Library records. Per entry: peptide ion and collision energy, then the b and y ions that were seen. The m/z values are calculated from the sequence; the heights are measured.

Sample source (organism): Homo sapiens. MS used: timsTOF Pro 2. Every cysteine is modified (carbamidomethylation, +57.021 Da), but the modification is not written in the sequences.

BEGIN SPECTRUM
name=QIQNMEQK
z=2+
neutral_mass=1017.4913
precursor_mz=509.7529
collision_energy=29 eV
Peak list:
242.150 = 0.333 [b2]
404.214 = 0.348 [y3]
484.251 = 0.159 [b4]
535.254 = 0.348 [y4]
615.292 = 0.114 [b5]
649.297 = 1.000 [y5]
744.334 = 0.338 [b6]
777.356 = 0.388 [y6]
872.393 = 0.259 [b7]
890.440 = 0.284 [y7]
END SPECTRUM

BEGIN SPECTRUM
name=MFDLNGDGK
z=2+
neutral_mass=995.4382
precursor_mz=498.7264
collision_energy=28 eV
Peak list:
279.116 = 0.219 [b2]
319.161 = 0.212 [y3]
376.183 = 0.135 [y4]
394.143 = 0.398 [b3]
490.226 = 0.697 [y5]
507.227 = 0.036 [b4]
603.310 = 0.299 [y6]
718.337 = 1.000 [y7]
793.319 = 0.204 [b7]
865.405 = 0.836 [y8]
END SPECTRUM

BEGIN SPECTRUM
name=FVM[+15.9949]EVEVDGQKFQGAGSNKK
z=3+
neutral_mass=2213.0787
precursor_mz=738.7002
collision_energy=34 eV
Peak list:
247.144 = 0.057 [b2]
394.180 = 0.469 [b3]
468.749 = 0.706 [y9^2+]
523.222 = 0.259 [b4]
532.796 = 0.360 [y10^2+]
533.304 = 0.250 [y5]
604.341 = 0.215 [y6]
622.291 = 0.263 [b5]
625.336 = 0.346 [y12^2+]
661.363 = 0.351 [y7]
682.849 = 0.338 [y13^2+]
713.340 = 0.263 [b12^2+]
732.384 = 0.482 [y14^2+]
751.333 = 0.114 [b6]
789.421 = 0.132 [y8]
796.905 = 1.000 [y15^2+]
846.439 = 0.333 [y16^2+]
850.401 = 0.237 [b7]
910.961 = 0.684 [y17^2+]
936.490 = 0.272 [y9]
984.478 = 0.307 [y18^2+]
1022.450 = 0.276 [b9]
1034.012 = 0.193 [y19^2+]
1034.494 = 0.303 [b19^2+]
1150.509 = 0.215 [b10]
1192.643 = 0.224 [y11]
END SPECTRUM

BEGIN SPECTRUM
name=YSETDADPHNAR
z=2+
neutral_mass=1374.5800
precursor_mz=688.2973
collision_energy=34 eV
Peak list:
360.199 = 0.292 [y3]
380.145 = 0.244 [b3]
481.193 = 0.307 [b4]
497.258 = 0.193 [y4]
594.311 = 1.000 [y5]
596.220 = 0.285 [b5]
667.257 = 0.133 [b6]
709.338 = 0.304 [y6]
780.375 = 0.441 [y7]
782.284 = 0.292 [b7]
895.402 = 0.574 [y8]
996.449 = 0.304 [y9]
1016.396 = 0.156 [b9]
1125.492 = 0.037 [y10]
1130.438 = 0.115 [b10]
1212.524 = 0.104 [y11]
END SPECTRUM

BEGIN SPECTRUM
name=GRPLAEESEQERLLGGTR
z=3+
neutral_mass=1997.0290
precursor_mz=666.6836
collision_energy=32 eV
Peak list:
424.267 = 0.632 [b4]
616.378 = 0.198 [y6]
623.331 = 0.849 [y11^2+]
624.346 = 0.538 [b6]
748.379 = 0.896 [b13^2+]
753.389 = 1.000 [b7]
772.479 = 0.443 [y7]
840.421 = 0.104 [b8]
844.434 = 0.594 [y15^2+]
892.961 = 0.632 [y16^2+]
912.466 = 0.613 [b17^2+]
969.464 = 0.255 [b9]
1097.522 = 0.358 [b10]
1226.565 = 0.198 [b11]
END SPECTRUM

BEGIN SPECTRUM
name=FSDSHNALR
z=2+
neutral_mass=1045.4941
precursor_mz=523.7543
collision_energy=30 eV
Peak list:
235.108 = 0.582 [b2]
288.203 = 0.535 [y2]
350.135 = 0.279 [b3]
359.240 = 0.527 [y3]
473.283 = 0.620 [y4]
574.226 = 0.333 [b5]
610.342 = 0.589 [y5]
688.269 = 0.395 [b6]
697.374 = 0.690 [y6]
812.401 = 1.000 [y7]
872.390 = 0.186 [b8]
899.433 = 0.504 [y8]
END SPECTRUM

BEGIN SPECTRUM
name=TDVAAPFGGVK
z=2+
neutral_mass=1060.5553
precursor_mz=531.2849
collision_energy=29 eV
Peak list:
217.082 = 0.224 [b2]
303.203 = 0.144 [y3]
316.150 = 0.261 [b3]
360.224 = 0.177 [y4]
387.187 = 0.090 [b4]
458.225 = 0.227 [b5]
507.293 = 0.154 [y5]
604.345 = 0.344 [y6]
675.382 = 0.388 [y7]
702.346 = 0.281 [b7]
746.420 = 1.000 [y8]
816.389 = 0.197 [b9]
845.488 = 0.358 [y9]
915.457 = 0.197 [b10]
960.515 = 0.237 [y10]
END SPECTRUM

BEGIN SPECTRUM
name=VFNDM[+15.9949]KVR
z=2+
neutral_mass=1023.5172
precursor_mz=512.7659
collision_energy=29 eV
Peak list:
247.144 = 0.124 [b2]
274.187 = 0.124 [y2]
361.187 = 0.130 [b3]
402.282 = 0.048 [y3]
476.214 = 0.204 [b4]
549.318 = 0.134 [y4]
623.249 = 0.072 [b5]
664.345 = 0.208 [y5]
751.344 = 0.082 [b6]
778.388 = 1.000 [y6]
850.413 = 0.078 [b7]
925.456 = 0.287 [y7]
END SPECTRUM

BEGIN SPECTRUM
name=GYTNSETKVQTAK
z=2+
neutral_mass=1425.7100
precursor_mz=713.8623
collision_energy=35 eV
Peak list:
319.198 = 0.456 [y3]
447.256 = 0.947 [y4]
674.420 = 0.631 [y6]
775.467 = 1.000 [y7]
904.510 = 0.562 [y8]
980.468 = 0.456 [b9]
991.542 = 0.526 [y9]
1105.585 = 0.404 [y10]
1108.527 = 0.368 [b10]
1280.612 = 0.368 [b12]
END SPECTRUM

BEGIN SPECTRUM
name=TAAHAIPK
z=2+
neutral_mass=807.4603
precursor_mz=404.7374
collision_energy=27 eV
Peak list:
244.166 = 0.789 [y2]
357.250 = 0.683 [y3]
381.188 = 0.452 [b4]
428.287 = 1.000 [y4]
452.225 = 0.481 [b5]
565.309 = 0.683 [b6]
565.346 = 0.433 [y5]
636.383 = 0.692 [y6]
707.420 = 0.115 [y7]
END SPECTRUM